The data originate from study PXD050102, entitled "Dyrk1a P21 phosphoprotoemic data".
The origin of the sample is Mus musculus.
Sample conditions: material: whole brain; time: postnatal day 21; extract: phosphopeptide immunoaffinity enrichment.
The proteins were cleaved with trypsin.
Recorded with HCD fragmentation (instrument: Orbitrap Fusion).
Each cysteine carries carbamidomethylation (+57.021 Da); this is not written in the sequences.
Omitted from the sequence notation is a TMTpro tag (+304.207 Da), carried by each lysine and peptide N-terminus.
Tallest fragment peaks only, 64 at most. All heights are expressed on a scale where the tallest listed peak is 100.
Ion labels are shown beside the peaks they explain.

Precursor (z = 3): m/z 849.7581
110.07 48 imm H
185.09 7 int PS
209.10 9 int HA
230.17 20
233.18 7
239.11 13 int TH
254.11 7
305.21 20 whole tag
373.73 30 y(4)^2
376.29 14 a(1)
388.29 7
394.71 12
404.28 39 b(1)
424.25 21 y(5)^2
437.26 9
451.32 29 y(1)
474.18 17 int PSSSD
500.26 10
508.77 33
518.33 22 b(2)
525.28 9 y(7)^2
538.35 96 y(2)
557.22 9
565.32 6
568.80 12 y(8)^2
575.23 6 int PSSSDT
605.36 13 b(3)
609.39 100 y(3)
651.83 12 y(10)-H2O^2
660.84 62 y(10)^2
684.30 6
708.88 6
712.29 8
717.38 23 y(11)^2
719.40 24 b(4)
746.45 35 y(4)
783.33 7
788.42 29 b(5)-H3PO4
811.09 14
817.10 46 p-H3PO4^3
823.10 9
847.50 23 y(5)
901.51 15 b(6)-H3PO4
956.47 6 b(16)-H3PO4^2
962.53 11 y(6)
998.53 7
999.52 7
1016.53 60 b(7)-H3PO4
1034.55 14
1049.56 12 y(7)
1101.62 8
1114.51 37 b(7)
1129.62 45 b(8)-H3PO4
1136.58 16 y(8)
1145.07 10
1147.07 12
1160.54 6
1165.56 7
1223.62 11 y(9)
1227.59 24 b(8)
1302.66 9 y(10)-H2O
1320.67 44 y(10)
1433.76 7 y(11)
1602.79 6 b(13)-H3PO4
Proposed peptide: VNSNS[Phospho]LDLPSSSDTHASK
Probability: 0.99
Modified residues: phosphorylation on S5
Monoisotopic mass: 2546.2511 Da
Mass error: +0.5 ppm
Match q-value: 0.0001
Source protein: Neuron navigator 1 (Nav1, Q8CH77)
Organism: Mus musculus